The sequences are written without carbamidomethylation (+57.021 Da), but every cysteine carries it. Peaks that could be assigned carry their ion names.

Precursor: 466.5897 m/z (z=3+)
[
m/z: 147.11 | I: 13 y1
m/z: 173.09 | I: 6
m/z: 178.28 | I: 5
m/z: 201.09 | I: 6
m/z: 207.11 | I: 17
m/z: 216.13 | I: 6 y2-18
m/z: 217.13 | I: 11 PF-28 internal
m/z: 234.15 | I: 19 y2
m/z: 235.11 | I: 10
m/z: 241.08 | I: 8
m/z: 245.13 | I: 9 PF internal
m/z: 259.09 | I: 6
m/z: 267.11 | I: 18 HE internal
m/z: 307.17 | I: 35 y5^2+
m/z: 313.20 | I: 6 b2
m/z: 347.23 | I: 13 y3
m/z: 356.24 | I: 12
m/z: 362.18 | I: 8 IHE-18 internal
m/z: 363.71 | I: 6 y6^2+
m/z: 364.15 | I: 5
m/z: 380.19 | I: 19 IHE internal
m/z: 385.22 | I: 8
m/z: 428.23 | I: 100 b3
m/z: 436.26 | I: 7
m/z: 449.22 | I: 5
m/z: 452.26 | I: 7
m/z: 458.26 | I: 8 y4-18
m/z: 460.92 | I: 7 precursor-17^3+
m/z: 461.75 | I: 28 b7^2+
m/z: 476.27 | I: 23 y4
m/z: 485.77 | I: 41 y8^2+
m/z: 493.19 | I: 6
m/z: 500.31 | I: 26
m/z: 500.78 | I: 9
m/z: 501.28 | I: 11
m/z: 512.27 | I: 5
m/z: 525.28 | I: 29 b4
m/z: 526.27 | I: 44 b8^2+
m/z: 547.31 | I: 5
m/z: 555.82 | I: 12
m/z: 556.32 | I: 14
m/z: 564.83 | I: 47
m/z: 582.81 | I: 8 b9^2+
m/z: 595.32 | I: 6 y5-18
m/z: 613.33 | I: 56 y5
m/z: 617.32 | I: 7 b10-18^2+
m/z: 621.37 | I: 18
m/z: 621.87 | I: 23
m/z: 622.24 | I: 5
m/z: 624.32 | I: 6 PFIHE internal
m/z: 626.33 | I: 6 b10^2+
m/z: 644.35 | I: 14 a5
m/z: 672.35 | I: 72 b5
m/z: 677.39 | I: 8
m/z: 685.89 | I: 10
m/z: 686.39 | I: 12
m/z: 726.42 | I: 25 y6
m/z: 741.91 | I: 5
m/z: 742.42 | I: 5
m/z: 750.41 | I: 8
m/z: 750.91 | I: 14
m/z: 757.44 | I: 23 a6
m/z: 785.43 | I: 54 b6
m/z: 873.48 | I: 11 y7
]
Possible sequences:
1. [Carbamyl]-IRDPFIHEISK (confidence 85%)
2. another sequence or form (confidence 15%)
PTMs: carbamylation on the N-terminus | Calculated mass: 1396.7463 Da | Precursor error: +0.7 ppm | Intensity explained: 68% | Bond coverage: 9 of 10 | Residues the ladder does not order: I1-R2

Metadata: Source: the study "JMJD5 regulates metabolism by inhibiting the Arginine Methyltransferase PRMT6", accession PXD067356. Species listed for the study: Homo sapiens and Mus musculus. Experimental condition: genotype: JMJD5 catalytically dead mutant. The peptides result from digestion with trypsin. Instrument and fragmentation method: Orbitrap Fusion Lumos, HCD.